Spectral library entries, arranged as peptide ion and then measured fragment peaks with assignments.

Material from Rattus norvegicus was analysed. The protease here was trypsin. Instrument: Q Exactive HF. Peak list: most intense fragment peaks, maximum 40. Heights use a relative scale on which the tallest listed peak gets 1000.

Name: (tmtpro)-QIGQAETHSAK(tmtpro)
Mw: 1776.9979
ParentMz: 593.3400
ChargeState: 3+
peaks:
  - mz: 110.071
    intensity: 1000
    label: "Imm-H"
  - mz: 230.170
    intensity: 143
  - mz: 239.114
    intensity: 95
    label: "int(TH)"
  - mz: 305.215
    intensity: 135
    label: "whole tag"
  - mz: 323.225
    intensity: 283
  - mz: 355.070
    intensity: 146
  - mz: 433.273
    intensity: 372
    label: "b1"
  - mz: 451.320
    intensity: 345
    label: "y1"
  - mz: 508.341
    intensity: 103
  - mz: 522.357
    intensity: 476
    label: "y2"
  - mz: 546.357
    intensity: 258
    label: "b2"
  - mz: 603.379
    intensity: 193
    label: "b3"
  - mz: 609.389
    intensity: 847
    label: "y3"
  - mz: 645.399
    intensity: 131
  - mz: 719.365
    intensity: 247
  - mz: 728.439
    intensity: 184
    label: "y4-H2O"
  - mz: 731.437
    intensity: 481
    label: "b4"
  - mz: 746.448
    intensity: 470
    label: "y4"
  - mz: 802.477
    intensity: 331
    label: "b5"
  - mz: 847.496
    intensity: 143
    label: "y5"
  - mz: 931.517
    intensity: 406
    label: "b6"
  - mz: 976.538
    intensity: 94
    label: "y6"
  - mz: 995.596
    intensity: 128
  - mz: 1014.556
    intensity: 157
    label: "b7-H2O"
  - mz: 1032.566
    intensity: 422
    label: "b7"
  - mz: 1141.628
    intensity: 82
    label: "a8"
  - mz: 1160.650
    intensity: 218
  - mz: 1169.624
    intensity: 126
    label: "b8"
  - mz: 1232.654
    intensity: 140
    label: "y9"
  - mz: 1238.642
    intensity: 91
    label: "b9-H2O"
  - mz: 1256.656
    intensity: 112
    label: "b9"
  - mz: 1345.742
    intensity: 106
    label: "y10"
  - mz: 1457.735
    intensity: 95
  - mz: 1539.920
    intensity: 117
  - mz: 1598.847
    intensity: 135
  - mz: 1617.872
    intensity: 404
  - mz: 1621.884
    intensity: 528
  - mz: 1759.995
    intensity: 178
  - mz: 1777.168
    intensity: 130
  - mz: 1778.007
    intensity: 494
    label: "p"
P(correct): 0.99

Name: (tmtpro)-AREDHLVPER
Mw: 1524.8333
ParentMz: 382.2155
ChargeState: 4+
peaks:
  - mz: 110.071
    intensity: 169
    label: "Imm-H"
  - mz: 116.070
    intensity: 28
  - mz: 155.010
    intensity: 44
  - mz: 167.070
    intensity: 31
  - mz: 174.632
    intensity: 268
  - mz: 175.119
    intensity: 273
    label: "y1"
  - mz: 185.165
    intensity: 26
  - mz: 199.107
    intensity: 36
    label: "int(PE-CO)"
  - mz: 201.110
    intensity: 59
    label: "y3²⁺"
  - mz: 227.102
    intensity: 59
    label: "int(PE)"
  - mz: 248.194
    intensity: 74
  - mz: 287.135
    intensity: 33
    label: "y2-NH3"
  - mz: 304.161
    intensity: 38
    label: "y2"
  - mz: 305.164
    intensity: 55
    label: "b5³⁺"
  - mz: 305.214
    intensity: 47
    label: "whole tag"
  - mz: 347.252
    intensity: 27
  - mz: 348.256
    intensity: 450
    label: "a1"
  - mz: 364.251
    intensity: 31
  - mz: 366.267
    intensity: 27
  - mz: 376.251
    intensity: 115
    label: "b1"
  - mz: 384.187
    intensity: 88
    label: "y3-NH3"
  - mz: 401.214
    intensity: 505
    label: "y3"
  - mz: 446.233
    intensity: 25
  - mz: 451.319
    intensity: 149
  - mz: 499.788
    intensity: 78
  - mz: 500.283
    intensity: 105
    label: "y4"
  - mz: 520.269
    intensity: 41
  - mz: 522.356
    intensity: 28
  - mz: 523.286
    intensity: 36
  - mz: 616.285
    intensity: 47
  - mz: 621.301
    intensity: 34
  - mz: 667.314
    intensity: 56
  - mz: 704.436
    intensity: 64
  - mz: 753.343
    intensity: 31
  - mz: 757.360
    intensity: 53
  - mz: 776.421
    intensity: 1000
    label: "b4"
  - mz: 885.485
    intensity: 295
    label: "a5"
  - mz: 895.468
    intensity: 93
    label: "b5-H2O"
  - mz: 913.479
    intensity: 610
    label: "b5"
  - mz: 1026.564
    intensity: 90
    label: "b6"
P(correct): 0.99